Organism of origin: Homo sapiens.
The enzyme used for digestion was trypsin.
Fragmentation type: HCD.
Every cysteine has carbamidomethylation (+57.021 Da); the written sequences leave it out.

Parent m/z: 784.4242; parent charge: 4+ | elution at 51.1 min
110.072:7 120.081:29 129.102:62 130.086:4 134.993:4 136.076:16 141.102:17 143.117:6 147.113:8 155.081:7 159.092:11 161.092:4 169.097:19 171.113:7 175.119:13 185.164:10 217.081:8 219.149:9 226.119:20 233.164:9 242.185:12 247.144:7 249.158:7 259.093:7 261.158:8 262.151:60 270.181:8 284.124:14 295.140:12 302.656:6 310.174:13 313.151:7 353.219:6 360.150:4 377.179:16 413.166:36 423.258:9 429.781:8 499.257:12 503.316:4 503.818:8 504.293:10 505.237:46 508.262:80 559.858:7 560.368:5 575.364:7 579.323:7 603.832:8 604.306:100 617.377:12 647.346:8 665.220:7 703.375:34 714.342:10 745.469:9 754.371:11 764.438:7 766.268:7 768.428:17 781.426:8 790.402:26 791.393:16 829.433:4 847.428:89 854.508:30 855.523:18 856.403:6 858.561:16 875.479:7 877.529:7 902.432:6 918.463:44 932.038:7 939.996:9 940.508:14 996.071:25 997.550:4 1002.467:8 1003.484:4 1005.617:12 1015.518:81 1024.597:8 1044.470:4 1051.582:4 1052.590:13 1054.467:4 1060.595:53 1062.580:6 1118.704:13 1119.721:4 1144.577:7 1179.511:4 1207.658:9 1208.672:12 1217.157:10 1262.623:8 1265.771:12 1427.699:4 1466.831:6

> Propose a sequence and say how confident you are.
LKPVHGLIFLFKWQPGEEPAGSVVQDSR, probability 0.99

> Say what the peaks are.
110.072 → immonium H
120.081 → immonium F
141.102 → internal-PA-28
143.117 → internal-GL-28
155.081 → internal-PG
159.092 → immonium W
169.097 → internal-PA
171.113 → internal-GL
175.119 → y1
226.119 → internal-QP
233.164 → internal-IF-28
242.185 → b2
249.158 → b7^3
259.093 → internal-EE
261.158 → internal-IF
262.151 → y2
284.124 → internal-PGE
302.656 → y5^2
313.151 → internal-PAGS
360.150 → y3-17
377.179 → y3
413.166 → internal-PGEE
429.781 → b8^2
499.257 → y10-18^2
503.316 → b9^2
504.293 → internal-PVHGL
505.237 → y4
508.262 → y10^2
559.858 → b10^2
575.364 → b5
604.306 → y5
617.377 → internal-PVHGLI
703.375 → y6
714.342 → y14^2
745.469 → b7
790.402 → y7
847.428 → y8
854.508 → b14^2
858.561 → b8
918.463 → y9
996.071 → b17^2
1005.617 → b9
1015.518 → y10
1051.582 → b18-18^2
1060.595 → b18^2
1118.704 → b10
1144.577 → y11
1207.658 → b22-18^2
1265.771 → b11
1427.699 → y14

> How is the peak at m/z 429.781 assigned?
Ion: b8^2. m/z: 429.781. Corresponds to the first 8 residues (LKPVHGLI), charge 2+.